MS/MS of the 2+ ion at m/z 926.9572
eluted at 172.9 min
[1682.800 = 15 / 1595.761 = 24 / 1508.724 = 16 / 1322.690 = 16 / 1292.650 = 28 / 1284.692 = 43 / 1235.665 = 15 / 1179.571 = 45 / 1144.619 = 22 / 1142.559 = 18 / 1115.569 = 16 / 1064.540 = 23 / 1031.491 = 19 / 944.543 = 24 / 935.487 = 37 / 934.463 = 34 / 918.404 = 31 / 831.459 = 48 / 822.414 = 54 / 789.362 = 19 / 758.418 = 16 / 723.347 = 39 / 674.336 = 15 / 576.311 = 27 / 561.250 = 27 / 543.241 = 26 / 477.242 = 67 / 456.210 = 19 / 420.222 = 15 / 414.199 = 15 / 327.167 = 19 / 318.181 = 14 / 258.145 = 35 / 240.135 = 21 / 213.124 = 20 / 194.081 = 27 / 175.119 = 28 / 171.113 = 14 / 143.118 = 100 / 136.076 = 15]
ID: (+57.02)-LSSSELDEIVM(+15.99)VGGSTR
Reliability: 85%
Runners-up: none in contention
Calculated mass: 1851.8884 Da; Bonds covered: 13 of 16; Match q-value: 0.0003; Residues whose order the peaks leave open: S4-E5, G14-T16
Ion assignments:
[1682.800 = 15 [y16+] / 1595.761 = 24 [y15+] / 1508.724 = 16 [y14+] / 1322.690 = 16 [?] / 1292.650 = 28 [y12+] / 1284.692 = 43 [?] / 1235.665 = 15 [?] / 1179.571 = 45 [y11+] / 1144.619 = 22 [?] / 1142.559 = 18 [?] / 1115.569 = 16 [y11-CH4SO+] / 1064.540 = 23 [y10+] / 1031.491 = 19 [b9+] / 944.543 = 24 [?] / 935.487 = 37 [?] / 934.463 = 34 [?] / 918.404 = 31 [b8+] / 831.459 = 48 [?] / 822.414 = 54 [y8+] / 789.362 = 19 [b7+] / 758.418 = 16 [y8-CH4SO+] / 723.347 = 39 [y7+] / 674.336 = 15 [b6+] / 576.311 = 27 [y6+] / 561.250 = 27 [b5+] / 543.241 = 26 [b5-H2O+] / 477.242 = 67 [y5+] / 456.210 = 19 [?] / 420.222 = 15 [y4+] / 414.199 = 15 [b4-H2O+] / 327.167 = 19 [b3-H2O+] / 318.181 = 14 [?] / 258.145 = 35 [b2+] / 240.135 = 21 [b2-H2O+] / 213.124 = 20 [?] / 194.081 = 27 [?] / 175.119 = 28 [y1+] / 171.113 = 14 [b1+] / 143.118 = 100 [a1+] / 136.076 = 15 [?]]

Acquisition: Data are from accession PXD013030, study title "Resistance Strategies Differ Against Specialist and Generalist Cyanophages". Conditions of this sample: organism: Synechococcus; treatment: cyanophage infection. The digest was prepared with trypsin. Run on Q Exactive, fragmented with HCD.